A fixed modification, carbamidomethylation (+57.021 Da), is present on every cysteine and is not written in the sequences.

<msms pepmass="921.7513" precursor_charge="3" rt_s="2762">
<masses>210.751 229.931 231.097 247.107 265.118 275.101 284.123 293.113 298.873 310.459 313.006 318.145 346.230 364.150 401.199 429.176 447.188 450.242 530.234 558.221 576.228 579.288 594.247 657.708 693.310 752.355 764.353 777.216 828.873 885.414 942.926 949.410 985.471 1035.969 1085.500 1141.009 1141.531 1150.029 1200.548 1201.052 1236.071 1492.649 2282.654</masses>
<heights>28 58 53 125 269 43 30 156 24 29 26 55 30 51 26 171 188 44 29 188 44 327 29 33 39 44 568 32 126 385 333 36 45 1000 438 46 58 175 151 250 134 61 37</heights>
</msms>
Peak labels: 450.24 -> y3 +FQR | 579.29 -> y4 +E | 985.47 -> y8 | 764.35 -> y12²⁺ | 828.87 -> y13²⁺ +E | 885.41 -> y14²⁺ +I | 942.93 -> y15²⁺ +D | 1035.97 -> y16²⁺ +W | 1085.50 -> y17²⁺ +V | 1150.03 -> y18²⁺ +E | 1200.55 -> y19²⁺ +T | 1236.07 -> y20²⁺ +A | 293.11 -> b2 +EY | 364.15 -> b3 +A | 594.25 -> b5 +TE | 693.31 -> b6 +V | 1141.01 -> y18-H2O²⁺ | 275.10 -> b2-H2O | 447.19 -> b4-H2O | 576.23 -> b5-H2O | 265.12 -> a2 | 231.10 -> internal TE | 401.20 -> internal ATEV | 1201.05 -> y19²⁺ isotope
Peptide: EYATEVWDIEPCERPPPDEFQR
Match confidence: 0.99
Molecular formula: C122H175N31O41S | Theoretical neutral mass: 2762.2282 Da | Matched intensity: 82% | Bond coverage: 12 of 21 | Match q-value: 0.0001 | Protein: Alpha-1,4 glucan phosphorylase (TGGT1_310670, S7UT34) | Protein positions: 878-899 | Taxon: Toxoplasma gondii | Neutral mass: 2762.232 Da | Residues the ladder does not order: E1-Y2, P11-R14, P15-D18, F20-R22

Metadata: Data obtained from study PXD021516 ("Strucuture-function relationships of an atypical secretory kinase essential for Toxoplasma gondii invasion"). Taxon: Toxoplasma gondii GT1. The peptides result from digestion with trypsin. Mass spectrometer used: Q Exactive Plus.